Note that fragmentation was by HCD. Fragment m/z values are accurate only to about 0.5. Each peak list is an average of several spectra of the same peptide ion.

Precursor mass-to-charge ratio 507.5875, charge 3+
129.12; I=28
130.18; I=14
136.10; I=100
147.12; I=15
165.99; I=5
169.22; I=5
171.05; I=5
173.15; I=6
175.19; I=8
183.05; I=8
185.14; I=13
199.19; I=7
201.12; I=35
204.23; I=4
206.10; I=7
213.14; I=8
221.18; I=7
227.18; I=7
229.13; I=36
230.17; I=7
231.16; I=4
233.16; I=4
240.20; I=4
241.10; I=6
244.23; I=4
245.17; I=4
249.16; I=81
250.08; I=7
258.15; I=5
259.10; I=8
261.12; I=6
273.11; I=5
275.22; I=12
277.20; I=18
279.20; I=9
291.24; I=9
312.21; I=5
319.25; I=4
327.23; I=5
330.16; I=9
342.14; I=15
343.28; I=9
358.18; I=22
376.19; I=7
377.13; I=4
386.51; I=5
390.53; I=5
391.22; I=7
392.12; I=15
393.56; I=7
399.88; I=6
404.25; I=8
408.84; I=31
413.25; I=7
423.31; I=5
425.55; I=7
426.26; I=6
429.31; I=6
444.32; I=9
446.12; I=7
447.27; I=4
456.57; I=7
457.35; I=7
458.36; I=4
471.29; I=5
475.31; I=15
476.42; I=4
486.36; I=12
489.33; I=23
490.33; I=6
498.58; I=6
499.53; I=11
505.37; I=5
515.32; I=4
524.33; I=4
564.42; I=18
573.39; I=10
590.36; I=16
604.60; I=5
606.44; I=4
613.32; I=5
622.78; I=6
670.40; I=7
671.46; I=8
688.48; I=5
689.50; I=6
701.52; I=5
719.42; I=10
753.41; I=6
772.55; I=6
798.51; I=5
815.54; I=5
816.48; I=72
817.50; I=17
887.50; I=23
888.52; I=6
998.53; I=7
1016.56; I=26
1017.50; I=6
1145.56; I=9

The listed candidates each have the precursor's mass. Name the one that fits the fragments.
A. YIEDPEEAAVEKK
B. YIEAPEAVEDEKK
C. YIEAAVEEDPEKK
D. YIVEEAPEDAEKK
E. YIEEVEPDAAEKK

Choice D, YIVEEAPEDAEKK.

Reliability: 0.99
Annotated peaks: 147.12: y1 | 275.22: y2 | 404.25: y3 | 475.31: y4 | 590.36: y5 | 719.42: y6 | 816.48: y7 | 408.84: y7 2+ | 887.50: y8 | 444.32: y8 2+ | 1016.56: y9 | 1145.56: y10 | 277.20: b2 | 376.19: b3 | 505.37: b4 | 129.12: y1-H2O | 564.42: y10-H2O 2+ | 259.10: b2-H2O | 358.18: b3-H2O | 249.16: a2 | 573.39: y10 2+ or y5-NH3 | 136.10: immonium Y | 476.42: y4 13C | 817.50: y7 13C | 888.52: y8 13C | 1017.50: y9 13C